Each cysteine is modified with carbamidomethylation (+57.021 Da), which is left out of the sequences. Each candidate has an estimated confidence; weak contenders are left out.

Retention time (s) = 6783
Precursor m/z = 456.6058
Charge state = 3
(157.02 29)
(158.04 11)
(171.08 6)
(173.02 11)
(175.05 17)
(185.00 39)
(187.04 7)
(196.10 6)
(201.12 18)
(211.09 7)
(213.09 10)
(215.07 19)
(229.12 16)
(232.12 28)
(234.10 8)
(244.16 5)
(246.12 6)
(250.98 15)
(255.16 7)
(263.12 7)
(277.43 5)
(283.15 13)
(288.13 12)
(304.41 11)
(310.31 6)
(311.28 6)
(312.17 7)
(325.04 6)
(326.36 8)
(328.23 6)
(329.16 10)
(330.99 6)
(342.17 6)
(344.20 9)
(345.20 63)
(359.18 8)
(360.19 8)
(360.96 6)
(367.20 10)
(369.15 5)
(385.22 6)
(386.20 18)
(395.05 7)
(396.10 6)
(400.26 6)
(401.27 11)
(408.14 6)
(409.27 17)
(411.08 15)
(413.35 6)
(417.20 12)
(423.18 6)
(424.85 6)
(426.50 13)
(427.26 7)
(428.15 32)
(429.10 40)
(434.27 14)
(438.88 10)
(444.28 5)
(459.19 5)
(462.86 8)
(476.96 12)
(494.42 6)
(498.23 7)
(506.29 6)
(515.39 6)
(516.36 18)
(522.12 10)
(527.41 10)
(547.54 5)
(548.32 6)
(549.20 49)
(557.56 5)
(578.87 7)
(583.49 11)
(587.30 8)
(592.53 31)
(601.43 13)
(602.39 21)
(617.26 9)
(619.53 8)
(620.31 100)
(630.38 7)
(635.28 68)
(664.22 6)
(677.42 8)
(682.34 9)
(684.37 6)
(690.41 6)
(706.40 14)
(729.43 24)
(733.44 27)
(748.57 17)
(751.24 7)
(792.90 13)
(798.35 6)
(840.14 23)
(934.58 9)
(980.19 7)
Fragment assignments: a2 157.02, b2 185.00, y2 234.10, y7^2 367.20, b8-H2O^2 401.27, b4-H2O or y4-NH3 417.20, y4 434.27, b5 522.12, y5 549.20, y11^2 592.53, b12-H2O^2 or y6-H2O 602.39, y6 620.31, b6 635.28, y7 733.44, b7 748.57, b9 934.58
Top candidate: AIIHSLLADTVSK
Confidence in the match: 99%
Modifications: none
Formula: C61H106N16O19
Precursor mass error: +9.9 ppm
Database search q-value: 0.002
Order taken from the database: A1-I2, I3-S5, T10-V11, S12-K13

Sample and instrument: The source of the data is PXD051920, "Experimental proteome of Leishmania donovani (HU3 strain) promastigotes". Sample organism: Leishmania donovani. Experimental condition: strain: HU3; material: promastigote cells; time: mid-logarithmic growth phase; medium: RPMI with 10% fetal bovine serum and hemin. For digestion, trypsin was used. Data acquired on LTQ Orbitrap Velos. Fragment m/z values are accurate only to about 0.5.